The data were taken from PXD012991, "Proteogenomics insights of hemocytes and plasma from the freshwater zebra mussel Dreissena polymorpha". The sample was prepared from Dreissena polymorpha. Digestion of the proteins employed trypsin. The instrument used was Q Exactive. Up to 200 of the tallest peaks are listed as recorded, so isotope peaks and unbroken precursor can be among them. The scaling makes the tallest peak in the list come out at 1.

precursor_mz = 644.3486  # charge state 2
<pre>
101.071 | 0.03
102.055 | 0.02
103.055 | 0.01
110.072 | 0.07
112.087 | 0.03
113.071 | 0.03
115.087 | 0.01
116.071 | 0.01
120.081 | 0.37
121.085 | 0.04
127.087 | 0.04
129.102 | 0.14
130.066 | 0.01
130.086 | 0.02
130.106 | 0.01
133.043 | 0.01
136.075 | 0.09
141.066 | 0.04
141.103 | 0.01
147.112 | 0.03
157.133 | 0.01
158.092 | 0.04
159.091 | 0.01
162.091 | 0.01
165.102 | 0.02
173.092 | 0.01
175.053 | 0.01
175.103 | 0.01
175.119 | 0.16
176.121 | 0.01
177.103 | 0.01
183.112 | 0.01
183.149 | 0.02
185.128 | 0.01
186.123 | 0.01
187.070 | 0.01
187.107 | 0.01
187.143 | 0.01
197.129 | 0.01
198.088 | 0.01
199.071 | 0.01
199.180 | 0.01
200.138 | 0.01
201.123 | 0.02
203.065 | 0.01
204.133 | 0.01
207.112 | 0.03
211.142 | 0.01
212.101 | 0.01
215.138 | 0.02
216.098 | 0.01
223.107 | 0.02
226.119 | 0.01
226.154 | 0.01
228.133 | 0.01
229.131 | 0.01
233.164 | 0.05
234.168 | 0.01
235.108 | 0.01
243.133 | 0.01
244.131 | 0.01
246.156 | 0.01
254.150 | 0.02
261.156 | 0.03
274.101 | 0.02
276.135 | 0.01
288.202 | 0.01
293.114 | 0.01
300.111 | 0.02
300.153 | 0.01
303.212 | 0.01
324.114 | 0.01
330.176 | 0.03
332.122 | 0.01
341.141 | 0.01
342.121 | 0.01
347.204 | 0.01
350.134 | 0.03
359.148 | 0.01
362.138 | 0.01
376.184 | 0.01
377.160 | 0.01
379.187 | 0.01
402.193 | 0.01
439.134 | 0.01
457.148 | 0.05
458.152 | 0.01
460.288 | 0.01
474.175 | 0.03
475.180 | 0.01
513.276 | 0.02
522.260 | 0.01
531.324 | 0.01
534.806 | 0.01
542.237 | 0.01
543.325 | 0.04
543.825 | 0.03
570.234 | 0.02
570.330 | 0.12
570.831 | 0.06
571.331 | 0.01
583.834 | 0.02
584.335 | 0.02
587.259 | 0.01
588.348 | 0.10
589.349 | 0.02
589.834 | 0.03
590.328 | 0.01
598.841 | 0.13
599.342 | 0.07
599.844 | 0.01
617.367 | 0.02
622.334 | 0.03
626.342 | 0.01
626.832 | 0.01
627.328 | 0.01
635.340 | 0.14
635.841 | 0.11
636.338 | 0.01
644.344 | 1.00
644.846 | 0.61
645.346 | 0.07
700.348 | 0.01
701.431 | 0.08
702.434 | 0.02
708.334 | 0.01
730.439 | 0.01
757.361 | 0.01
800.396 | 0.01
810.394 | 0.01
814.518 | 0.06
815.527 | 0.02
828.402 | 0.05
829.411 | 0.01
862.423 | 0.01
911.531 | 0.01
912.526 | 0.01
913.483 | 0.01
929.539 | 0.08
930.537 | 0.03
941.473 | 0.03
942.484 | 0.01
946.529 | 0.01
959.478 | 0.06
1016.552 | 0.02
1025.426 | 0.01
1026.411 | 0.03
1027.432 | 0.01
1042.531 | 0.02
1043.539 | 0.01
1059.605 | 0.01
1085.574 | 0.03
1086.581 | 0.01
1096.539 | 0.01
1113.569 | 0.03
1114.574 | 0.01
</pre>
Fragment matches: y1 +R (175.119), y2 +A (246.156), y3 +T (347.204), y4 +L (460.288), y5 +A (531.324), y6 +G (588.348), y7 +I (701.431), y8 +I (814.518), y9 +D (929.539), y10++ +R (543.325), b2 +[Acetyl]-C[Carbamidomethyl]R (359.148), b3 +D (474.175), b4 +I (587.259), b5 +I (700.348), b6 +G (757.361), b6++ (379.187), b7 +A (828.402), b8 +L (941.473), b9 +T (1042.531), b10 +A (1113.569), y1-NH3 (158.092), y2-NH3 (229.131), y3-NH3 (330.176), y6-H2O (570.330), y9-H2O (911.531), y10-NH3++ (534.806), b2-H2O (341.141), b2-NH3 (342.121), b3-NH3 (457.148), b4-NH3 (570.234), b7-H2O (810.394), b10-NH3 (1096.539), a1 (175.053), a10 (1085.574), p-H2O++ (635.340), p++ (644.344), immonium R-NH3 (112.087), immonium C(cam) (133.043), y1 13C (176.121), b3-NH3 13C (458.152), b3 13C (475.180), y10++ 13C (543.825), y6-H2O 13C (571.331), y6 13C (589.349), p-H2O++ 13C (635.841), p-H2O++ 13C2 (636.338), p++ 13C (644.846), p++ 13C2 (645.346), y7 13C (702.434), y8 13C (815.527), b7 13C (829.411), y9-H2O 13C (912.526), y9 13C (930.537), b8 13C (942.484), b9 13C (1043.539), a10 13C (1086.581), b10 13C (1114.574)
Candidate: [Acetyl]-C[Carbamidomethyl]RDIIGALTAR
Estimated probability: 85%
PTMs: acetylation on the N-terminus and carbamidomethylation on C1
Formula: C53H94N18O17S
Monoisotopic mass: 1286.6765 Da
Precursor error: +4.8 ppm
Backbone bonds with an ion: 10 of 10
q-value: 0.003